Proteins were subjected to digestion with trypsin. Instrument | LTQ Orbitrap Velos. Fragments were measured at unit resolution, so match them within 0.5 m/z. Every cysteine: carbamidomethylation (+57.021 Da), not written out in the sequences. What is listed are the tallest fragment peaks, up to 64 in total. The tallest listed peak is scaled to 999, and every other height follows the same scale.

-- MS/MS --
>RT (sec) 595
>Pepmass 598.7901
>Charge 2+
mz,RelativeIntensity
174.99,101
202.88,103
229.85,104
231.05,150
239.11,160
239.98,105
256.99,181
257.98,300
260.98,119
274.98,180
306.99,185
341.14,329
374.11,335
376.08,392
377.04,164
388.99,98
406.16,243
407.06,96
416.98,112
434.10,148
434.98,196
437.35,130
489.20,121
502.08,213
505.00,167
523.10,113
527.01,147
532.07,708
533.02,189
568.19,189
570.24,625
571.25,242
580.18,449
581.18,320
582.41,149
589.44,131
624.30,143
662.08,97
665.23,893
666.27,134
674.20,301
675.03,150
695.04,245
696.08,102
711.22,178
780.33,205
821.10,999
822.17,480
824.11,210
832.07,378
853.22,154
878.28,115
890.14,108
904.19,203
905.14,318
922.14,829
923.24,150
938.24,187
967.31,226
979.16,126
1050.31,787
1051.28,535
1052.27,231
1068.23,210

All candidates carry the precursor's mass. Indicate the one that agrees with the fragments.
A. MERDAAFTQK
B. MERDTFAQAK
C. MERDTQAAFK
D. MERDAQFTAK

It's A: MERDAAFTQK.

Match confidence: 0.99
Annotated peaks: y2 (274.98) | y3 (376.08) | y4 (523.10) | y6 (665.23) | y7 (780.33) | b2 (260.98) | b3 (416.98) | b4 (532.07) | b6 (674.20) | b7 (821.10) | b8 (922.14) | b9 (1050.31) | y2-H2O (256.99) | y2-NH3 (257.98) | b8-H2O (904.19) | a3 (388.99) | b4 isotope (533.02) | y6 isotope (666.27) | b6 isotope (675.03) | b7 isotope (822.17) | b8 isotope (923.24) | b9 isotope (1051.28)